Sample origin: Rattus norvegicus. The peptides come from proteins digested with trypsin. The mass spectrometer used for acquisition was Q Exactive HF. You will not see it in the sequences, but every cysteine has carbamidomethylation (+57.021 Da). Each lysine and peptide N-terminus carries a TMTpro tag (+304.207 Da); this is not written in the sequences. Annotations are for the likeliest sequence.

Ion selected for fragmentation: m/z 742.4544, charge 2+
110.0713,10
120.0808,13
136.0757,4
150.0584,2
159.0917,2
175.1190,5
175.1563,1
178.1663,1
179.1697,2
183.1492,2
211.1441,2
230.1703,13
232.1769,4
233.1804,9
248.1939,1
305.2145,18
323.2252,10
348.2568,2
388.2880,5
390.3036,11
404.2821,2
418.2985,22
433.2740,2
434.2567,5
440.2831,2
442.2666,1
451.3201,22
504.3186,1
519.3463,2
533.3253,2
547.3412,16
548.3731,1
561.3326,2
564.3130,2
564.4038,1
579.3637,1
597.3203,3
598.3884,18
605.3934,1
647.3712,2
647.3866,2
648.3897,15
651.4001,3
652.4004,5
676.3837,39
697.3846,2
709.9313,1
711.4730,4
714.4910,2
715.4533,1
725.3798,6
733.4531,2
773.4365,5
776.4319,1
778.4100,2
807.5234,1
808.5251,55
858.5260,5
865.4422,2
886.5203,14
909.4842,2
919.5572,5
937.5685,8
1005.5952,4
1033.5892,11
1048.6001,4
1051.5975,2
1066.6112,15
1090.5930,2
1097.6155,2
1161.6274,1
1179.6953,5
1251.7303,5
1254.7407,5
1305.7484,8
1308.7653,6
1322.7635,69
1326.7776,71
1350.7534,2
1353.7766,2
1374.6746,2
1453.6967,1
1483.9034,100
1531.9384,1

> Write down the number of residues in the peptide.
7 residues.

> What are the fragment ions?
451.3201 = y1, 598.3884 = y2, 711.4730 = y3, 808.5251 = y4, 937.5685 = y5, 1066.6112 = y6, 418.2985 = b1, 547.3412 = b2, 676.3837 = b3, 773.4365 = b4, 886.5203 = b5, 1033.5892 = b6, 919.5572 = y5-H2O, 1048.6001 = y6-H2O, 390.3036 = a1, 519.3463 = a2, 648.3897 = a3, 858.5260 = a5, 1005.5952 = a6, 733.4531 = p-H2O 2+, 1483.9034 = p, 120.0808 = immonium F, 305.2145 = whole tag

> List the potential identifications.
IEEPLFK
Estimated confidence: 0.85
Alternative assignments: something unlisted 0.15

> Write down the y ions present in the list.
y1, y2, y3, y4, y5 and y6.